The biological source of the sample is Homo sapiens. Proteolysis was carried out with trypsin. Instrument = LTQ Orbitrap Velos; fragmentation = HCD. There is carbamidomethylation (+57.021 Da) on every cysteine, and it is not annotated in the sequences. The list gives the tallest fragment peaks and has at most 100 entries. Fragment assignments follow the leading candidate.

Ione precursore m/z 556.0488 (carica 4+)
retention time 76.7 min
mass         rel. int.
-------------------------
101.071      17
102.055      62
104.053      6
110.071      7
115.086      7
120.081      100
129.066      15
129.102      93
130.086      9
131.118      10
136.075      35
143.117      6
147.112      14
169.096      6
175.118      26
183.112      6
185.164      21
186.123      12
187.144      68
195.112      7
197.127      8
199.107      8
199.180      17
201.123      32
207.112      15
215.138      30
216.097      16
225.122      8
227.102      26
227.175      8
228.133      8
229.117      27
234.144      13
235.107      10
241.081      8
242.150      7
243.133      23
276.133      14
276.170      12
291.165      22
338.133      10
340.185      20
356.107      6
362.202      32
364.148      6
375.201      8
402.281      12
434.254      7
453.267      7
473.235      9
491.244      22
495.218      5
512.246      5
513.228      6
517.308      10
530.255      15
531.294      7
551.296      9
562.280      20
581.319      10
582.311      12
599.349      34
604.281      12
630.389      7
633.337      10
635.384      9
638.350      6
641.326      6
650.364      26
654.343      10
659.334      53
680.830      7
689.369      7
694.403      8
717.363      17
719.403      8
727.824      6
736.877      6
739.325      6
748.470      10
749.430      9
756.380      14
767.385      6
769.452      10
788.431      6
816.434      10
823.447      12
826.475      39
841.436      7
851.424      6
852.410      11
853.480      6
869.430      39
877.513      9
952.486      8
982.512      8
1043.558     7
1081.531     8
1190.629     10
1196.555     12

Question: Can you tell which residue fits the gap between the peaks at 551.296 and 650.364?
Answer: The gap comes to 99.068. The residue that fits is valine (V), residue mass 99.068.

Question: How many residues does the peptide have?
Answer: Residues: 20.

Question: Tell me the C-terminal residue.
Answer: Lysine (K)

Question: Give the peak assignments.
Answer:
147.112,y1 +K
234.144,y2 +S
291.165,y3 +G
362.202,y4 +A
491.244,y5 +E
562.280,y6 +A
659.334,y7 +P
756.380,y8 +P
736.877,y14²⁺
276.170,b2 +FK
551.296,b4 +FQ
650.364,b5 +V
749.430,b6 +V
129.102,y1-H2O
130.086,y1-NH3
473.235,y5-H2O
641.326,y7-H2O
633.337,b5-NH3
216.097,int(AGS)
375.201,int(FQV)
513.228,int(PAEAGS)
101.071,imm Q
102.055,imm E
120.081,imm F

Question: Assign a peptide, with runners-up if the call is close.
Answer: FKFQVVINGREFPPAEAGSK
ID confidence: 0.99
Close rivals: none in contention
Likely also present: TLEEDEEELFKMR [z=3] - y1 175.118, b2 215.138, y3 434.254, y4 581.319, y5 694.403, y6 823.447, y7 952.486, y8 1081.531, y9 1196.555